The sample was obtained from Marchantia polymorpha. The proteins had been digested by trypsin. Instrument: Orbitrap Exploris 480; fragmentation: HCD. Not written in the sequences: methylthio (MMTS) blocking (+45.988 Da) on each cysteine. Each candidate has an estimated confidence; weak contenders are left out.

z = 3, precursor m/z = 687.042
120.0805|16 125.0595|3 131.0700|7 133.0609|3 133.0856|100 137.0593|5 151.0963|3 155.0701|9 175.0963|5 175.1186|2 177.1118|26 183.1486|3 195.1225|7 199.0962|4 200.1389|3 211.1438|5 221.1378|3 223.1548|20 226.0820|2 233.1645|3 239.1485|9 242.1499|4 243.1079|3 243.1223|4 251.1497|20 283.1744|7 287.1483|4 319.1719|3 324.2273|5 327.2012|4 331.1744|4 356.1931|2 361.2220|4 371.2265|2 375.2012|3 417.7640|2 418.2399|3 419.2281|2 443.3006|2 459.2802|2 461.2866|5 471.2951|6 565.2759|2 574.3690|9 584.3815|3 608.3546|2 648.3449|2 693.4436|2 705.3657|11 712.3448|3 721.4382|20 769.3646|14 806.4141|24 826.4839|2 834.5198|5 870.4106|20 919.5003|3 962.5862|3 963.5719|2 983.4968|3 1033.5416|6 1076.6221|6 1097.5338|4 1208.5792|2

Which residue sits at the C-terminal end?
R = arginine.

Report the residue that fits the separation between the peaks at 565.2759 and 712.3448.
The gap is 147.0689, which matches phenylalanine (F), residue mass 147.0684.

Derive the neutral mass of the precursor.
2058.104 Da = 3 × (m/z − 1.00728).

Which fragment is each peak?
175.1186 y1, 319.1719 y3, 418.2399 y4, 565.2759 y5, 712.3448 y6, 769.3646 y7, 870.4106 y8, 983.4968 y9, 1097.5338 y10, 251.1497 b2, 461.2866 b4, 574.3690 b5, 721.4382 b6, 361.2220 b6++, 834.5198 b7, 417.7640 b7++, 962.5862 b8, 1076.6221 b9, 648.3449 y6-CH4SO, 705.3657 y7-CH4SO, 806.4141 y8-CH4SO, 919.5003 y9-CH4SO, 1033.5416 y10-CH4SO, 1208.5792 y11-NH3, 223.1548 a2, 693.4436 a6, 324.2273 internal IPL, 356.1931 internal LQN, 419.2281 internal ITGF, 471.2951 internal PLIF, 584.3815 internal PLIFL, 120.0805 immonium F

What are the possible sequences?
HIPLIFLQNITGFM(ox)VGSR
Estimated probability: 99%
Other candidates: none found

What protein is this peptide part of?
methylcrotonoyl-CoA carboxylase (Mp_7g14650, A0AAF6BZM1), residues 523 to 540.

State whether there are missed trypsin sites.
None were missed.

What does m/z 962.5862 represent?
m/z 962.5862: b8, the first 8 residues (HIPLIFLQ), charge 1+.

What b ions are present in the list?
b2, b4, b5, b6, b7, b8 and b9.